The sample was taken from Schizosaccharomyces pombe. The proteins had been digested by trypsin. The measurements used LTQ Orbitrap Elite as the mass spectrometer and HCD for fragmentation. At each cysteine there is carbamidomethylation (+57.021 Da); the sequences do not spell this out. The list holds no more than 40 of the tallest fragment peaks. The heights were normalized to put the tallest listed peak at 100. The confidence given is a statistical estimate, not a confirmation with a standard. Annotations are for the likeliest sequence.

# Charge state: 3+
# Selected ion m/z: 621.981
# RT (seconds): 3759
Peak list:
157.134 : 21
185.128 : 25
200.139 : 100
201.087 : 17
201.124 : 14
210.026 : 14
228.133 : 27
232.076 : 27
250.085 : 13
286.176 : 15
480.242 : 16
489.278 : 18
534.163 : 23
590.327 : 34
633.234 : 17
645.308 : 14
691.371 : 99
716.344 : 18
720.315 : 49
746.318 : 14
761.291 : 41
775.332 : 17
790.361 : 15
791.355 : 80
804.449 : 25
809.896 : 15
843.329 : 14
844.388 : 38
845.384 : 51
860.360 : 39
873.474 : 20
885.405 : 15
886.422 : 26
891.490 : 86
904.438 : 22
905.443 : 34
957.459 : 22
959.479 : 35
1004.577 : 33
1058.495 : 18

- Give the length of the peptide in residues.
  17 residues.

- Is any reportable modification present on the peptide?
  No, none.

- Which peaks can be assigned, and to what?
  {"489.278": "y4", "590.327": "y5 +T", "691.371": "y6 +T", "804.449": "y7 +L", "891.490": "y8 +S", "1004.577": "y9 +L", "228.133": "b2 +NI", "761.291": "b7", "860.360": "b8 +V", "873.474": "y8-18", "809.896": "y15-18(2+)", "843.329": "b8-17", "200.139": "a2", "201.124": "internal-IS"}

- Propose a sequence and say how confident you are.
  NISDDTDVLSLTTNSLR
Assignment confidence: 99%